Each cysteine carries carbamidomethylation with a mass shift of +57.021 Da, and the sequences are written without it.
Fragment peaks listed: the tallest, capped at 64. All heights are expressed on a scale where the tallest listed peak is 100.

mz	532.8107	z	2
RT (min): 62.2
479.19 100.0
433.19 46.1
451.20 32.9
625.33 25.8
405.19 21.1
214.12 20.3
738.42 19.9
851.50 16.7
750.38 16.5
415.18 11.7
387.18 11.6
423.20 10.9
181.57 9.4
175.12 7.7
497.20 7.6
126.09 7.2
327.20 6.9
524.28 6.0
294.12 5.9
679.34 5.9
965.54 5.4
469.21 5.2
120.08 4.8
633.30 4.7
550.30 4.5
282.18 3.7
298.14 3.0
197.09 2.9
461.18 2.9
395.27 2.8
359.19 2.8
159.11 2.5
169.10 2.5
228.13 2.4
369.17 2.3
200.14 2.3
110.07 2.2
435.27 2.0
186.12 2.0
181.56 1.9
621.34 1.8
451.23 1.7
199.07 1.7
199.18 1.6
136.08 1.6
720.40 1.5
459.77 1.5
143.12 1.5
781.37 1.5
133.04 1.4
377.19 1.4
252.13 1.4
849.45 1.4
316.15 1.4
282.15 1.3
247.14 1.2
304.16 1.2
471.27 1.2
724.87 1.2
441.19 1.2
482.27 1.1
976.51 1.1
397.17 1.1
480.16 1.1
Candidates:
1) VNLLTFTTR	99%
Modified residues: none | Error: +4.0 ppm | Share of listed intensity explained: 25% | From protein: Probable prephenate dehydratase (PHA2, P32452) | Residues: 241-249 | Measured neutral mass: 1063.607 Da
Fragment ions:
479.19 100.0 <?>
433.19 46.1 <?>
451.20 32.9 <?>
625.33 25.8 <y5>
405.19 21.1 <?>
214.12 20.3 <b2>
738.42 19.9 <y6>
851.50 16.7 <y7>
750.38 16.5 <?>
415.18 11.7 <?>
387.18 11.6 <?>
423.20 10.9 <?>
181.57 9.4 <?>
175.12 7.7 <y1>
497.20 7.6 <?>
126.09 7.2 <?>
327.20 6.9 <b3>
524.28 6.0 <y4>
294.12 5.9 <?>
679.34 5.9 <?>
965.54 5.4 <y8>
469.21 5.2 <?>
120.08 4.8 <imm. F>
633.30 4.7 <?>
550.30 4.5 <?>
282.18 3.7 <?>
298.14 3.0 <?>
197.09 2.9 <b2-NH3>
461.18 2.9 <?>
395.27 2.8 <?>
359.19 2.8 <?>
159.11 2.5 <?>
169.10 2.5 <?>
228.13 2.4 <?>
369.17 2.3 <?>
200.14 2.3 <?>
110.07 2.2 <?>
435.27 2.0 <?>
186.12 2.0 <a2>
181.56 1.9 <?>
621.34 1.8 <?>
451.23 1.7 <?>
199.07 1.7 <?>
199.18 1.6 <?>
136.08 1.6 <?>
720.40 1.5 <y6-H2O>
459.77 1.5 <?>
143.12 1.5 <?>
781.37 1.5 <?>
133.04 1.4 <?>
377.19 1.4 <?>
252.13 1.4 <?>
849.45 1.4 <?>
316.15 1.4 <?>
282.15 1.3 <?>
247.14 1.2 <?>
304.16 1.2 <y5-H2O^2>
471.27 1.2 <?>
724.87 1.2 <?>
441.19 1.2 <?>
482.27 1.1 <?>
976.51 1.1 <?>
397.17 1.1 <?>
480.16 1.1 <?>

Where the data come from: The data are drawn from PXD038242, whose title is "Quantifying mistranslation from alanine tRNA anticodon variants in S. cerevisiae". Organism: Saccharomyces cerevisiae. The sample: material: cells; medium: medium lacking leucine and uracil. Protease used: trypsin. The fragmentation method was HCD, and the measurements were made on Orbitrap Eclipse.